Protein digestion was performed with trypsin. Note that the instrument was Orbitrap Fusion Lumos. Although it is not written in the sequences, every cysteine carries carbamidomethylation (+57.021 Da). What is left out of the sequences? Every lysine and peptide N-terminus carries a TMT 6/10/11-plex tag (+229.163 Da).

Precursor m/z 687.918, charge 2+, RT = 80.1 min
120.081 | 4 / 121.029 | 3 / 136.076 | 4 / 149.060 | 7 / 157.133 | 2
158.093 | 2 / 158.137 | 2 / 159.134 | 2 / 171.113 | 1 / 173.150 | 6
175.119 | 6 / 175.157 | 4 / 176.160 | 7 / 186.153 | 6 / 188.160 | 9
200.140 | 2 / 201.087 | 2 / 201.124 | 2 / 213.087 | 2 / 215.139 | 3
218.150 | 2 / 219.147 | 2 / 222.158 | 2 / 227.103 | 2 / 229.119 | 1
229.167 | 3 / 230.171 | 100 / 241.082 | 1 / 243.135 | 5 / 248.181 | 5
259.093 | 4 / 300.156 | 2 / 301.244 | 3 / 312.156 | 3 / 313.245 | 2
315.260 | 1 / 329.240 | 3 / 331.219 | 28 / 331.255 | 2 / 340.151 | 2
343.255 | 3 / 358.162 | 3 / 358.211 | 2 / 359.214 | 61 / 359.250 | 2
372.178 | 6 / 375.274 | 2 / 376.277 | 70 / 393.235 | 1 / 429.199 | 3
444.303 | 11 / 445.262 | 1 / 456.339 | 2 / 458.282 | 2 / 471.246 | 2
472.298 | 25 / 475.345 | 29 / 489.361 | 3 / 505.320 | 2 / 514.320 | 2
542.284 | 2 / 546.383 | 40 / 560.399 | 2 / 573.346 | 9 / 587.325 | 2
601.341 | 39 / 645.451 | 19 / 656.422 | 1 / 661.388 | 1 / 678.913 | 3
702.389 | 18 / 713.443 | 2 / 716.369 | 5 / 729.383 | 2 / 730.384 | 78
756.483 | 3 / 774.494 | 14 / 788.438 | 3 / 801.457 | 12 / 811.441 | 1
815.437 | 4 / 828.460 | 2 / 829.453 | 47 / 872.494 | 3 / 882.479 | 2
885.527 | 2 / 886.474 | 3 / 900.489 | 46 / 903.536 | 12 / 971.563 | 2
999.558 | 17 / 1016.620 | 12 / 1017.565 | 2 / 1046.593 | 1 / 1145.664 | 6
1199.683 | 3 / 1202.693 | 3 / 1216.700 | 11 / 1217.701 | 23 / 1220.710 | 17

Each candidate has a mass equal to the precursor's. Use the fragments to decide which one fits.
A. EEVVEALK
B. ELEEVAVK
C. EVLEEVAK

Option B, ELEEVAVK. Matching b and y ions: 9 for A, 14 for B and 7 for C.

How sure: 99%
Ions assigned: {"internal VA": 171.113, "internal EV-CO": 201.124, "internal LE-CO": 215.139, "internal EV": 229.119, "tag ion": 230.171, "internal EE-H2O": 241.082, "internal LE": 243.135, "internal EE": 259.093, "internal EVA": 300.156, "a1": 331.219, "internal EEV-H2O": 340.151, "internal EEV": 358.162, "b1": 359.214, "y1-NH3": 359.250, "internal LEE": 372.178, "y1": 376.277, "internal EEVA": 429.199, "a2": 444.303, "internal LEEV": 471.246, "b2": 472.298, "y2": 475.345, "y3": 546.383, "a3": 573.346, "b3": 601.341, "y4": 645.451, "precursor-H2O^2": 678.913, "a4": 702.389, "b4": 730.384, "y5-H2O": 756.483, "y5": 774.494, "a5": 801.457, "b5-H2O": 811.441, "b5": 829.453, "a6": 872.494, "b6-H2O": 882.479, "y6-H2O": 885.527, "b6": 900.489, "y6": 903.536, "a7": 971.563, "b7": 999.558, "y7": 1016.620}